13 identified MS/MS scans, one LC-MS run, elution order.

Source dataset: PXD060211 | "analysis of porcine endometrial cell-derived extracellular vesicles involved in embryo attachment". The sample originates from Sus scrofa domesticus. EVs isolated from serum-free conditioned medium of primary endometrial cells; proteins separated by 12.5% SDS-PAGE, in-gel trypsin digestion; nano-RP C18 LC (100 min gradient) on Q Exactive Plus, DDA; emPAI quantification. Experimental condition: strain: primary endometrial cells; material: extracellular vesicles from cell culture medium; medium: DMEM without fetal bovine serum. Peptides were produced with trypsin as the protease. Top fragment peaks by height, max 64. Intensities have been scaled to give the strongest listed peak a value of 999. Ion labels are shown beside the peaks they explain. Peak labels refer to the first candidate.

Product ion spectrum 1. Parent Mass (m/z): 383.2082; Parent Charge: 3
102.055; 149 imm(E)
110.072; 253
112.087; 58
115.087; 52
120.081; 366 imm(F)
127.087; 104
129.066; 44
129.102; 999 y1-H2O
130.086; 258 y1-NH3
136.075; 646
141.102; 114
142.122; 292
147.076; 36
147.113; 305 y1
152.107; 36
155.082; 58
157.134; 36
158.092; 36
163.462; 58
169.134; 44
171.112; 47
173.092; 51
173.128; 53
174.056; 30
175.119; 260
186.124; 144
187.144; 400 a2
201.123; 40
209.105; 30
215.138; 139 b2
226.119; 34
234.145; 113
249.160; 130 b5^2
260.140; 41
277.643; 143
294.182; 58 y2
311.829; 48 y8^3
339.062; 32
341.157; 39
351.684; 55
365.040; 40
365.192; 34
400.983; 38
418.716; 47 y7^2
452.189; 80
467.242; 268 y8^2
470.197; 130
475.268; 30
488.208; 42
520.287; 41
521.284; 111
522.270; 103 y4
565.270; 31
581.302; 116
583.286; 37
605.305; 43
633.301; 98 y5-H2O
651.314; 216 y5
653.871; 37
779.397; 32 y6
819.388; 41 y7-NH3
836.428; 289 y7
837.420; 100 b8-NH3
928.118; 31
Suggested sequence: ITPGKENNFK
Certainty: very strong
Modified residues: none | Matched intensity: 51% | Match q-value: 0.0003

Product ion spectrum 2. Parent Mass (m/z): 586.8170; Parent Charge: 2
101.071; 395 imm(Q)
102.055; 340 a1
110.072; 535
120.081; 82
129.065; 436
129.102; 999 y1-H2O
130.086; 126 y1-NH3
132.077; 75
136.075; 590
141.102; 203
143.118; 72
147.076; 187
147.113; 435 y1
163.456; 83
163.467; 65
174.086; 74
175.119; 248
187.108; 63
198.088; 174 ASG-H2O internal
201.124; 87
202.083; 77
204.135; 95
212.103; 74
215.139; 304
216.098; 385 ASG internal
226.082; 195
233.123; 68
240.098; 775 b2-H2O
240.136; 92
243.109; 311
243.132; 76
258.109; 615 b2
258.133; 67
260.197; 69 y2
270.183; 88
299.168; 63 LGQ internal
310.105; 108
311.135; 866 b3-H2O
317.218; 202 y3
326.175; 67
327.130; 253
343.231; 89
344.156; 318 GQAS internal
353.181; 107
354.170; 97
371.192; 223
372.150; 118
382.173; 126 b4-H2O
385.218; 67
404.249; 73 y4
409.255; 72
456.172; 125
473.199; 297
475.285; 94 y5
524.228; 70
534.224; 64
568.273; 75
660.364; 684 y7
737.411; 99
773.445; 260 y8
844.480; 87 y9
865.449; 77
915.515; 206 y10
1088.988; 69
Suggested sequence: EQAALGQASGIK
Certainty: very strong
Modified residues: none | Matched intensity: 54% | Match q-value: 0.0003

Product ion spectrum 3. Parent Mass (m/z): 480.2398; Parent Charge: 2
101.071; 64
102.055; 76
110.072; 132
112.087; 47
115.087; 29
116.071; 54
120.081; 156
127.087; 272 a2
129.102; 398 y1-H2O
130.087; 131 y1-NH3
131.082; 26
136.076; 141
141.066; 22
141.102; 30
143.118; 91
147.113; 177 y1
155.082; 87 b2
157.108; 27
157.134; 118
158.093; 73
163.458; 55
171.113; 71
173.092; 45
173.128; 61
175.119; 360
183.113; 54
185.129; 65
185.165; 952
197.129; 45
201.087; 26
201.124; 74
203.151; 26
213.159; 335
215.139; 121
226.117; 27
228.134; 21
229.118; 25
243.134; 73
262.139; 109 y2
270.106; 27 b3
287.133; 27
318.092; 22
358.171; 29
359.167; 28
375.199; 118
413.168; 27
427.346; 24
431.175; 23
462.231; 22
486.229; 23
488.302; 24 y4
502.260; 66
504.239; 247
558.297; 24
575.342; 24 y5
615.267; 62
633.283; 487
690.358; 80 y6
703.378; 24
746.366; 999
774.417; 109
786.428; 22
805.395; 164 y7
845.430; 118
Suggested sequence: GPDDSILDK
Certainty: strong
Modified residues: none | Matched intensity: 20% | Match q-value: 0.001

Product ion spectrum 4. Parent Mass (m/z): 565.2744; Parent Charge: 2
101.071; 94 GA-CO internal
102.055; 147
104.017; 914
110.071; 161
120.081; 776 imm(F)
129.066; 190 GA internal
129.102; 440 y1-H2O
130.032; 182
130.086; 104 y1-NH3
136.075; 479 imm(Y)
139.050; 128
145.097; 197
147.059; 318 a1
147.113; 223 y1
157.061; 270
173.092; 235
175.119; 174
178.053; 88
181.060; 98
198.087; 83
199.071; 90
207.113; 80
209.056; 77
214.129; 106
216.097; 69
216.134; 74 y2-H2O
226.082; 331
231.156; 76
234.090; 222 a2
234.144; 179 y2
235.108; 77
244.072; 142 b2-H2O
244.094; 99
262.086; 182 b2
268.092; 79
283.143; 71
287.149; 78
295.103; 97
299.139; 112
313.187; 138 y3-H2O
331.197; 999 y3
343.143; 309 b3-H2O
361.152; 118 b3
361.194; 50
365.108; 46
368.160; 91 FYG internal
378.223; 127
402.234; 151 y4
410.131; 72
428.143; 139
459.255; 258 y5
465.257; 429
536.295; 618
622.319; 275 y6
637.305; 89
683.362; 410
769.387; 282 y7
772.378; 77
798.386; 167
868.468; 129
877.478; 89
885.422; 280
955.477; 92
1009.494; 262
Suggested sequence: C[+71.0371]SVFYGAPSK
Certainty: strong

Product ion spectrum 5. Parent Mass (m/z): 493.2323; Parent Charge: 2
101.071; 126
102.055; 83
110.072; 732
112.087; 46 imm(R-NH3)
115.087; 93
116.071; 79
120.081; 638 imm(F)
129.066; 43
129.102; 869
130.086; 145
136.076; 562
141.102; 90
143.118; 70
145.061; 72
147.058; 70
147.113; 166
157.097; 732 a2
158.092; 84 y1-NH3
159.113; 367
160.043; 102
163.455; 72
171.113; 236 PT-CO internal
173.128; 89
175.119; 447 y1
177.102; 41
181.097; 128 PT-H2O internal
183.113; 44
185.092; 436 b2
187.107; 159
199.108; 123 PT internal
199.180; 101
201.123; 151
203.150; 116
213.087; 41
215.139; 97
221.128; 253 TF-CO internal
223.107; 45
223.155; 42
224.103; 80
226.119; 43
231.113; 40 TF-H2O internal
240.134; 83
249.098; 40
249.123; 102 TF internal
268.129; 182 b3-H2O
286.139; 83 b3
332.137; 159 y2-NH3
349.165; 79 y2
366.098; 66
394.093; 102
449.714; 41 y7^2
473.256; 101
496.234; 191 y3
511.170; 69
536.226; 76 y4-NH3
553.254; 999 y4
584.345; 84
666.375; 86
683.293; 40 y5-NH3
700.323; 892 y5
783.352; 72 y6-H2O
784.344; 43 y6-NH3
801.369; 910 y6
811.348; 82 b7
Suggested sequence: SPTFGFC[+71.0371]R
Certainty: strong

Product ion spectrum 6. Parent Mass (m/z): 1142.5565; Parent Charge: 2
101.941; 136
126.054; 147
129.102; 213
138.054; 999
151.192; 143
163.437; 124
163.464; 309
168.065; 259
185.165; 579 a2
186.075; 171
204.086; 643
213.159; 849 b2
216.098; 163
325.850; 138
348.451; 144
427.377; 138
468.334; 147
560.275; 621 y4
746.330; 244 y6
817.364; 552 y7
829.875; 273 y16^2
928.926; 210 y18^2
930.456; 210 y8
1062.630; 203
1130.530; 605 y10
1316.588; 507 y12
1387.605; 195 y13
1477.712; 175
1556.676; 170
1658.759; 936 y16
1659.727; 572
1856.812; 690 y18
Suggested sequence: VLSQPTPSSAGEAELAADQQER
Certainty: strong
Modified residues: none | Matched intensity: 56% | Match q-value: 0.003

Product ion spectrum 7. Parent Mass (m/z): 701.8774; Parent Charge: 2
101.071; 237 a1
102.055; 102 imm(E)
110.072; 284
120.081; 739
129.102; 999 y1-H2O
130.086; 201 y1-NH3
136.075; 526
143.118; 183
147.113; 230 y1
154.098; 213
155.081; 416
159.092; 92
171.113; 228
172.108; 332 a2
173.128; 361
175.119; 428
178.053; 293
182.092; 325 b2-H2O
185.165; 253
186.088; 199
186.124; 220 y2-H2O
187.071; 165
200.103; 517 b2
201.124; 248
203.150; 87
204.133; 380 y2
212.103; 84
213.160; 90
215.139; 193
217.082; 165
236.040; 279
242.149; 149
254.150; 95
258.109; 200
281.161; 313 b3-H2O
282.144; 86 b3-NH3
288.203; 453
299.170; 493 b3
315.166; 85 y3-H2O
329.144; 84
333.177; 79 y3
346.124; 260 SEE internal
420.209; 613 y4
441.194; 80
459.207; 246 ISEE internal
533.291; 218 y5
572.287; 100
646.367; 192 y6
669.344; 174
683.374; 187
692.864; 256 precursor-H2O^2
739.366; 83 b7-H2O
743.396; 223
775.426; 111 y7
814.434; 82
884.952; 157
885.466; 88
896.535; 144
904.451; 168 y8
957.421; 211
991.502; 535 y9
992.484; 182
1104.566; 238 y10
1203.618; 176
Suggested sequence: QAVISEELISEGK
Certainty: very strong
Modified residues: none | Matched intensity: 47% | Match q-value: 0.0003 | Protein: ADP-sugar pyrophosphatase (NUDT5, A0A480XE17)

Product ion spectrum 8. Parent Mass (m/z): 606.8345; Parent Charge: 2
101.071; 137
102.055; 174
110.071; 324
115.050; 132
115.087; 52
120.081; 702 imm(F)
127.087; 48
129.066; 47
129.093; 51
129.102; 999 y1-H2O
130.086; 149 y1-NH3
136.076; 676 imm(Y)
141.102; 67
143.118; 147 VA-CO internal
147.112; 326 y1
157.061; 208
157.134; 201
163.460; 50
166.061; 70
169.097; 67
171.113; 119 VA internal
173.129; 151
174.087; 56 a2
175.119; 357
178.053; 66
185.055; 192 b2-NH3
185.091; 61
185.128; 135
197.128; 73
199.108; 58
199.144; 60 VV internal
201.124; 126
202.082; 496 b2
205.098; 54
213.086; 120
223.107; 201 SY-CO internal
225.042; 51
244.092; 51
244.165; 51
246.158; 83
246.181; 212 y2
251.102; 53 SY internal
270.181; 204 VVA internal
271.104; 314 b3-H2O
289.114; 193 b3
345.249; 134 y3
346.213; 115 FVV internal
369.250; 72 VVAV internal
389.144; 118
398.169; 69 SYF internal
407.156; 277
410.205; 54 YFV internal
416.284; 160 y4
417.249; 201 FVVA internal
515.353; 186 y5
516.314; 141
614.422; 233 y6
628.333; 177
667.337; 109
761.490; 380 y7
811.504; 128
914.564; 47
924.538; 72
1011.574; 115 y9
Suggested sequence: SNSYFVVAVVK
Certainty: very strong
Modified residues: none | Matched intensity: 62% | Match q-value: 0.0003 | Protein: Melanotransferrin (MELTF, A0A8D1ED81)

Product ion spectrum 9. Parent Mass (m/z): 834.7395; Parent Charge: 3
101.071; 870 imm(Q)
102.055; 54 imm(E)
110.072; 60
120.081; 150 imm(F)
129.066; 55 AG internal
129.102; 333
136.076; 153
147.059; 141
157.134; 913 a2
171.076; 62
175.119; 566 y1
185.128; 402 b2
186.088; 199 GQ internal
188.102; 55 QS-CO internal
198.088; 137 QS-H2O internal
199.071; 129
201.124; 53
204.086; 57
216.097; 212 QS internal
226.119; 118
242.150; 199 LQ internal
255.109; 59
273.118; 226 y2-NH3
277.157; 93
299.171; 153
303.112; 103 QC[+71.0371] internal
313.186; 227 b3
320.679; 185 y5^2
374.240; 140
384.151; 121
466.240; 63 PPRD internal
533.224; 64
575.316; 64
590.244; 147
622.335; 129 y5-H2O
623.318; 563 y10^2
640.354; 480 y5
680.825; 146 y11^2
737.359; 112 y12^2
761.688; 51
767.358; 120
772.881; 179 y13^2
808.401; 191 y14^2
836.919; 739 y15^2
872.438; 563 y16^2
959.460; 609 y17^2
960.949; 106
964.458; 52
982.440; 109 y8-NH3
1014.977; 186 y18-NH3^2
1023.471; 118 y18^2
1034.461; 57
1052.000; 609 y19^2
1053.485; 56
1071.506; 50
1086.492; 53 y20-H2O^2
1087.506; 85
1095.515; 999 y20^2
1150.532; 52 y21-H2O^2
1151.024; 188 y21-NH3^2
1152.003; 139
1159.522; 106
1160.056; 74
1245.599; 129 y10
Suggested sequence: ALQSGQC[+71.0371]AGAALDVFTEEPPRDR
Certainty: strong

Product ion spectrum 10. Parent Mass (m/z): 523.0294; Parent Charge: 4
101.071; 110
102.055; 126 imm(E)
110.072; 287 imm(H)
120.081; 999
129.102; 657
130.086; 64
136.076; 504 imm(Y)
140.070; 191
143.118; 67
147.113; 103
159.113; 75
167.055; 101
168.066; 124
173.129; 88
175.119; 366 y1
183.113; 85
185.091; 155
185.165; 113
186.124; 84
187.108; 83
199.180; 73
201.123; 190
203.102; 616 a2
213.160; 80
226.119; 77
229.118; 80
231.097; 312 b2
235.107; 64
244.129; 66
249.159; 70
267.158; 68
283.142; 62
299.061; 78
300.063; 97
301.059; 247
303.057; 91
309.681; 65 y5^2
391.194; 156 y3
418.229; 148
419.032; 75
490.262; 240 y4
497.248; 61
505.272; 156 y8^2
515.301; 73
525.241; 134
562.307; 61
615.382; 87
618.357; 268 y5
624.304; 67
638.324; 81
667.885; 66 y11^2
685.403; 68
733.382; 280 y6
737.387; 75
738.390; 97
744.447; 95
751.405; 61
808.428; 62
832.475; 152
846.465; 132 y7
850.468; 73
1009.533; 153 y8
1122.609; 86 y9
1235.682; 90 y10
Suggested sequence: TEVSSNHVLIYLDKVTDR
Certainty: very strong
Modified residues: none | Matched intensity: 40% | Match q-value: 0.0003 | Protein: Alpha-2-macroglobulin (A2M, A0A8D1JCS4)

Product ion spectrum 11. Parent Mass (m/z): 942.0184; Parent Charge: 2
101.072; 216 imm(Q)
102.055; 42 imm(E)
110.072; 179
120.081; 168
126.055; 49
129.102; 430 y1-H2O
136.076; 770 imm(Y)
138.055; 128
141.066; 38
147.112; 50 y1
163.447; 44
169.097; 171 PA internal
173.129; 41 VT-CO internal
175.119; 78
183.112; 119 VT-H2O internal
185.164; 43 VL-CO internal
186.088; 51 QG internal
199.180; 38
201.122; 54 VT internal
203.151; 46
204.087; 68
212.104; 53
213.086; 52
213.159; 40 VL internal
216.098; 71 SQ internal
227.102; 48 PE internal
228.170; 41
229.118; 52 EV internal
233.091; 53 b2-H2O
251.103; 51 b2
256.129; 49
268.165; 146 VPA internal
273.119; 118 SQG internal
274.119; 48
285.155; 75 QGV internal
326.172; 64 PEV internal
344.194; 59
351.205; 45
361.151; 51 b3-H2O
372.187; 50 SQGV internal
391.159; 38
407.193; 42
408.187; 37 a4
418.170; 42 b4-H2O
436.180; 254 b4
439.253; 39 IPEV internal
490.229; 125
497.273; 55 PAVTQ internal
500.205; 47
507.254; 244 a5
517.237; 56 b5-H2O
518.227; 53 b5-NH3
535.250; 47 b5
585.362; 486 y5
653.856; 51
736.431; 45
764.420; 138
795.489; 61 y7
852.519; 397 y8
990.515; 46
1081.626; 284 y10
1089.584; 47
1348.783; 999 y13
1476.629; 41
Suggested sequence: YSQGVPAVTQGPIPEVLK
Certainty: strong
Modified residues: none | Matched intensity: 76% | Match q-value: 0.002

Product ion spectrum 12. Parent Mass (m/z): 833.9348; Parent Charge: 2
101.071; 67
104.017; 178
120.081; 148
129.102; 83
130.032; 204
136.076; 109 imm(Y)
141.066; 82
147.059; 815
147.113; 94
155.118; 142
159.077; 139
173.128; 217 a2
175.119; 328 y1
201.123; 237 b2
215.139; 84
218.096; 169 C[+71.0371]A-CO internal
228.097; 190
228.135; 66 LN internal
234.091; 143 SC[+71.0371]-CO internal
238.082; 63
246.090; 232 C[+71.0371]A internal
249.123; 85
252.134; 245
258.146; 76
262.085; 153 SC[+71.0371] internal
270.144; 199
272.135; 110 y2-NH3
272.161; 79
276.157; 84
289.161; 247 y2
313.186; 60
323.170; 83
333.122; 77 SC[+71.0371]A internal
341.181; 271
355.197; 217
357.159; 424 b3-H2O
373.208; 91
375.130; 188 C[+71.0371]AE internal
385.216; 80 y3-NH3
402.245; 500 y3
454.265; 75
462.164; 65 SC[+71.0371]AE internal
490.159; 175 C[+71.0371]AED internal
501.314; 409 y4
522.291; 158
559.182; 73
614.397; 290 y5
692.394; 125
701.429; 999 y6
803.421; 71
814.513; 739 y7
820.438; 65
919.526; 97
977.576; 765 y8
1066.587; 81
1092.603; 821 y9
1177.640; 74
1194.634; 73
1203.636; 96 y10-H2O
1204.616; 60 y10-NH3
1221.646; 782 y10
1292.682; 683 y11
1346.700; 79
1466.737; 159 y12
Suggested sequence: LSC[+71.0371]AEDYLSLVLNR
Certainty: strong

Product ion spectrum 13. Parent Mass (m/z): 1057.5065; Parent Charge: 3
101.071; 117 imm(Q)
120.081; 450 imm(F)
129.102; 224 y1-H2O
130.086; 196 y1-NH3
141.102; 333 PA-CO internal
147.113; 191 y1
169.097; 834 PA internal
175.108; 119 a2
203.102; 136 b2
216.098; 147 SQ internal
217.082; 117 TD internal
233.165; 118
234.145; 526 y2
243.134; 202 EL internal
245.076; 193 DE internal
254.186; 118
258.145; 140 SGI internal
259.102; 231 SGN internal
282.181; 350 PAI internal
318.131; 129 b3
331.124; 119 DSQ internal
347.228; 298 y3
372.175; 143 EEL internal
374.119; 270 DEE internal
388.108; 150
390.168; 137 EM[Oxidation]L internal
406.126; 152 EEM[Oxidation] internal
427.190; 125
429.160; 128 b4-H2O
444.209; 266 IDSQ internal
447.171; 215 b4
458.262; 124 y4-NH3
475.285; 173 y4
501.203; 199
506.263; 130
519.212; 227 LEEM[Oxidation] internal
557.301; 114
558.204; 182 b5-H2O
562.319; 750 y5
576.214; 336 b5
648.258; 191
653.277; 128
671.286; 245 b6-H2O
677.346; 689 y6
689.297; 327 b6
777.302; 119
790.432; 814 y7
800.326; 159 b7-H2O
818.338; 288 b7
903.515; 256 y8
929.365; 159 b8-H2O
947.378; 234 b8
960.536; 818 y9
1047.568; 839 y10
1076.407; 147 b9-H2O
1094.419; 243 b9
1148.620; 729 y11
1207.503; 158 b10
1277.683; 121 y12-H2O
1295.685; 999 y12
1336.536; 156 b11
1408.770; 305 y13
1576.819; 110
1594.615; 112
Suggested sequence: TTDEELEEM[Oxidation]LESGNPAIFTSGIIDSQISK
Certainty: very strong
Modified residues: oxidation on M9 | Matched intensity: 91% | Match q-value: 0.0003